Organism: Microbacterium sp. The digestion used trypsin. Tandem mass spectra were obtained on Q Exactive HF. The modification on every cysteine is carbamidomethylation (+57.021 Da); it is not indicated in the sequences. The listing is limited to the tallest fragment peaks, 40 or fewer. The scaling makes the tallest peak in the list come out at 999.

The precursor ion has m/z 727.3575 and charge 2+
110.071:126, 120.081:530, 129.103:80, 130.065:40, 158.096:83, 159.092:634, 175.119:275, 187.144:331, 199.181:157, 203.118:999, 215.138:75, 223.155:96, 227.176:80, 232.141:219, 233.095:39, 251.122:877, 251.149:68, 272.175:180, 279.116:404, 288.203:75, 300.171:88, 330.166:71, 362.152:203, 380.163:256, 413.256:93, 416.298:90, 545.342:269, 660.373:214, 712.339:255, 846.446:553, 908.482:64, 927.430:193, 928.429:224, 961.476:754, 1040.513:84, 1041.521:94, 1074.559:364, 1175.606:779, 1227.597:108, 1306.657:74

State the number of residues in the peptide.
11 residues in total.

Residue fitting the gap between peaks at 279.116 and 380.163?
The gap is 101.047, which matches threonine (T), residue mass 101.048.

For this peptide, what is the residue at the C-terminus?
Arginine, R.

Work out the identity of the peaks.
immonium F = 120.081, immonium W = 159.092, y(1) = 175.119, TL-CO internal = 187.144, TL internal = 215.138, MT internal = 233.095, a(2) = 251.122, b(2) = 279.116, y(2) = 288.203, TLD internal = 330.166, b(3)-H2O = 362.152, b(3) = 380.163, y(3) = 416.298, y(4) = 545.342, y(5) = 660.373, y(6) = 846.446, y(7) = 961.476, y(8) = 1074.559, y(9) = 1175.606, y(10) = 1306.657

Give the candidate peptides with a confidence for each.
FMTLDWDEKIR [90%]
Apparently also in the isolation window: LIWINTPGNPDGR, charge 2, m/z 726.88; its peaks: b(2) = 227.176, y(2) = 232.141, b(3) = 413.256, y(7) = 712.339, y(9) = 927.430, y(10) = 1040.513